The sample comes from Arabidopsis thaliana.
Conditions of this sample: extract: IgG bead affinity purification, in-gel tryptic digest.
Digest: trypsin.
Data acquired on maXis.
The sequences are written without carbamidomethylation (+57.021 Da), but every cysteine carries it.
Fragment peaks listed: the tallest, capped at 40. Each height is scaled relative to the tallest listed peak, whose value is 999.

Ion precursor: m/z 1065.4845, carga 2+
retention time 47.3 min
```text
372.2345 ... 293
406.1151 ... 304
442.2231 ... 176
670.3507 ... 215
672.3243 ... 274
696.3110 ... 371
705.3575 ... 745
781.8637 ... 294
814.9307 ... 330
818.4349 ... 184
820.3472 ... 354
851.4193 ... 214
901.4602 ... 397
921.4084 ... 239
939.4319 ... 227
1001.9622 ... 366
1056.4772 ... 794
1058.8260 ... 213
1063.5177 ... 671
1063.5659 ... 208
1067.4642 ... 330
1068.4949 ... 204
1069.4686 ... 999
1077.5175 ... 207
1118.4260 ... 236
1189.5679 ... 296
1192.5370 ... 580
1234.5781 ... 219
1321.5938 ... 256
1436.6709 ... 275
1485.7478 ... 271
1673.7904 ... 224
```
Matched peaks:
y6 705.3575
y7 +I 818.4349
y10 +GSD 1077.5175
y11 +D 1192.5370
y12 +E 1321.5938
y15^2 +GAL 781.8637
b6 696.3110
y16-H2O 1673.7904
b8-NH3 921.4084
precursor-H2O^2 1056.4772
ID: QFYEGALEDGSDIEAQTTR (probable, 90%)
Chemical formula: C90H136N24O36 | Precursor mass error: -0.2 ppm | Share of listed intensity explained: 36% | Precursor neutral mass: 2128.954 Da | Order taken from the database: Q1-E4, G5-A6, G10-D12, E14-R19